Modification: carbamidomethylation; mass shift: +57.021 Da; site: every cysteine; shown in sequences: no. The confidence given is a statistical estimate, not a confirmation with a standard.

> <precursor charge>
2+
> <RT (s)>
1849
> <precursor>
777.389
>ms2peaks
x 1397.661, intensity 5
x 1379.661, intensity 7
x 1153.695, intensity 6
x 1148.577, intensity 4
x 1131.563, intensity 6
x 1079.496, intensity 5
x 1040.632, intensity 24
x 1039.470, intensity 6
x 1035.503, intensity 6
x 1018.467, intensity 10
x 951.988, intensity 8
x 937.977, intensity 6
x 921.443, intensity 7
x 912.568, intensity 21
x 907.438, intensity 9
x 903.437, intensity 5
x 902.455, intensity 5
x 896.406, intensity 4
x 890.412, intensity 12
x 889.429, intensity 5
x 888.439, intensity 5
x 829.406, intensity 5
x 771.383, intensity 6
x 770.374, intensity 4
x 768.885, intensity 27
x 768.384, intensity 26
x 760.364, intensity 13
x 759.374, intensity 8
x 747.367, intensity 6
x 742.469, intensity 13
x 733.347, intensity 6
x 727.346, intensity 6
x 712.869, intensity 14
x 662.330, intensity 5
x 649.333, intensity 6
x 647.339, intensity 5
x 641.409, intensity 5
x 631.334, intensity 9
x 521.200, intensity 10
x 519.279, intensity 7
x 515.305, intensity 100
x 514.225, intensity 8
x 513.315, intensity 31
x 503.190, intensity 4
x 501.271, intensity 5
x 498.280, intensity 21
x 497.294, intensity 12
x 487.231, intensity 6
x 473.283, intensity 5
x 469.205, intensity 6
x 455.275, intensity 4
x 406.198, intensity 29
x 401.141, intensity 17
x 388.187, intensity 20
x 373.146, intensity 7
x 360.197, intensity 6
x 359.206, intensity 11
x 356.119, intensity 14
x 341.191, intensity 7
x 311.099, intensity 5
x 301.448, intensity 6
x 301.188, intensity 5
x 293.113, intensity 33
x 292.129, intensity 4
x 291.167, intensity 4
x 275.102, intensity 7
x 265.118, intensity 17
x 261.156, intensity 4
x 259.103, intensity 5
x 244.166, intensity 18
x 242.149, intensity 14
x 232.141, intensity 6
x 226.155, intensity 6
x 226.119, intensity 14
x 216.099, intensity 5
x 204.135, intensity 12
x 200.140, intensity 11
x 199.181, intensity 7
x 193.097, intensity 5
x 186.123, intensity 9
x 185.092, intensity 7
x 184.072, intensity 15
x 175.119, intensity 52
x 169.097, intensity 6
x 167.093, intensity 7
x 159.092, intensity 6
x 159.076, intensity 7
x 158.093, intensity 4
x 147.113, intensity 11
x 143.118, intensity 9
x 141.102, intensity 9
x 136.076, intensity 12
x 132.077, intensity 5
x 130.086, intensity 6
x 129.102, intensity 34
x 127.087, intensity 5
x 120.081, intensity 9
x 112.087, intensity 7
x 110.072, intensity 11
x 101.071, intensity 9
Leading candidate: EYLLQYNDPSRR (confidence 0.99)
Molecular formula: C68H104N20O22; Theoretical neutral mass: 1552.7634 Da; Bond coverage: 7 of 11; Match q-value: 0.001; Source protein: NADH dehydrogenase [ubiquinone] 1 beta subcomplex subunit 4 (NDUFB4, A0A5F5Q3R4); Taxon: Equus caballus
Fragment ions: Imm-Q (101.071) | Imm-R-NH3 (112.087) | Imm-Y (136.076) | y1-NH3 (158.093) | y1 (175.119) | int(PS) (185.092) | int(LQ) (242.149) | a2 (265.118) | b2-H2O (275.102) | int(QY) (292.129) | b2 (293.113) | int(PSR) (341.191) | b3-H2O (388.187) | b3 (406.198) | y4-H2O (497.294) | y4-NH3 (498.280) | b4-H2O (501.271) | y4 (515.305) | b4 (519.279) | int(QYND) (521.200) | y10(2+) (631.334) | b5 (647.339) | y11(2+) (712.869) | y6-NH3 (727.346) | parent-H2O(2+) (768.384) | parent-H2O(2+) M+1 (768.885) | y7-H2O (889.429) | y7-NH3 (890.412) | y7 (907.438) | y8-NH3 (1018.467) | y8 (1035.503) | b8 (1039.470) | y9-NH3 (1131.563) | y9 (1148.577) | b11 (1379.661)

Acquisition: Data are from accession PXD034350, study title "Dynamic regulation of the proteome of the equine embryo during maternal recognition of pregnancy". Sampled organism(s): Equus caballus. The study examines how the proteome and transcriptome of the equine embryo change during maternal recognition of pregnancy. Embryos were collected by uterine flushing from mares on days 10 to 13 after ovulation, and proteins were compared mainly between small (≤5 mm) and large (≥7 mm) embryos. Digestion: trypsin. Note that the data were acquired on Q Exactive HF with HCD fragmentation.